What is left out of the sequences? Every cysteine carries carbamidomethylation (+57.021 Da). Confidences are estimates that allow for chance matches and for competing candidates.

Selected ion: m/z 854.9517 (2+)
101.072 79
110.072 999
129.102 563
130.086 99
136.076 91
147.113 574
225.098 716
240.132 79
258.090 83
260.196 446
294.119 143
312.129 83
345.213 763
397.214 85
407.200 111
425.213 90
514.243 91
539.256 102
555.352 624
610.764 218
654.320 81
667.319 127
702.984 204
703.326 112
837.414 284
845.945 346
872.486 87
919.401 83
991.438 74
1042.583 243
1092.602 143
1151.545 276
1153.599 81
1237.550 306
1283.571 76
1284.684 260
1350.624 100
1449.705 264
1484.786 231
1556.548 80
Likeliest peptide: HSSINQGLNNGDLVLK
How sure: confident
Formula: C72H121N23O25
Matched intensity: 68%
Taxon: Homo sapiens
Peak assignments:
y1	147.113
y2	260.196
y8	872.486
y10	1042.583
y12	1284.684
y14	1484.786
b2	225.098
b3	312.129
b4	425.213
b5	539.256
b6	667.319
b8	837.414
b12	1237.550
b13	1350.624
b14	1449.705
y1-18	129.102
y1-17	130.086
b3-18	294.119
b4-18	407.200
b12-17^2	610.764
parent-18^2	845.945
imm(Q)	101.072
imm(H)	110.072

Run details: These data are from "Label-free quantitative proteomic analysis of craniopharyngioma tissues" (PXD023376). The sample originates from Homo sapiens. The sample: material: tumor tissue; clinical group: adamantinomatous craniopharyngioma. Digestion protease: trypsin. For these measurements the instrument was Q Exactive Plus and fragmentation was done by HCD.